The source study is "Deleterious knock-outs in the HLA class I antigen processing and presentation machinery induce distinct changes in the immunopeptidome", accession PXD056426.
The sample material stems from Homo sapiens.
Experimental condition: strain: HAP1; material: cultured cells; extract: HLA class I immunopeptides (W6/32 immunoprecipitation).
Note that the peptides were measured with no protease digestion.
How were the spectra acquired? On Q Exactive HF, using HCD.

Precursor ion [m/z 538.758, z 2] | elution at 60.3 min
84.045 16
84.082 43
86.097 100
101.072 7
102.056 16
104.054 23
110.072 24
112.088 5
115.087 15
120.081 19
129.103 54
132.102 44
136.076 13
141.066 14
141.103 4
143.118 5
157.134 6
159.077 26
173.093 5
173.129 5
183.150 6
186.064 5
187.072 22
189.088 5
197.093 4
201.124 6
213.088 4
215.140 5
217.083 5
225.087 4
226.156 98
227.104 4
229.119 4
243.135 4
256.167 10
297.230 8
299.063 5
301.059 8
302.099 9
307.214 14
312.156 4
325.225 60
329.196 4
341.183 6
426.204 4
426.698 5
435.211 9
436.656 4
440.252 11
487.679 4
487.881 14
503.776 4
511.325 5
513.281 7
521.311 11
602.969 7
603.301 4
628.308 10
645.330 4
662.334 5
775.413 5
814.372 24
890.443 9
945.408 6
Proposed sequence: GEDLRQDML (firm)
Monoisotopic mass: 1075.4968 Da
Share of listed intensity explained: 36%
Cleavages seen: 5 of 8
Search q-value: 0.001
Protein: Phosphatidylinositol 4-phosphate 3-kinase C2 domain-containing subunit alpha (PIK3C2A, O00443)
Protein positions: 1140-1148
Organism: Homo sapiens
Measured neutral mass: 1075.501 Da
Order not fixed by the main ion series: G1-E2, R5-D7
Assigned peaks:
132.102 → y1
662.334 → y5
775.413 → y6
890.443 → y7
187.072 → b2
302.099 → b3
814.372 → b7
945.408 → b8
159.077 → a2
513.281 → DLRQ internal
84.045 → Imm-E-H2O
86.097 → Imm-L/I
101.072 → Imm-Q
102.056 → Imm-E
104.054 → Imm-M
112.088 → Imm-R-NH3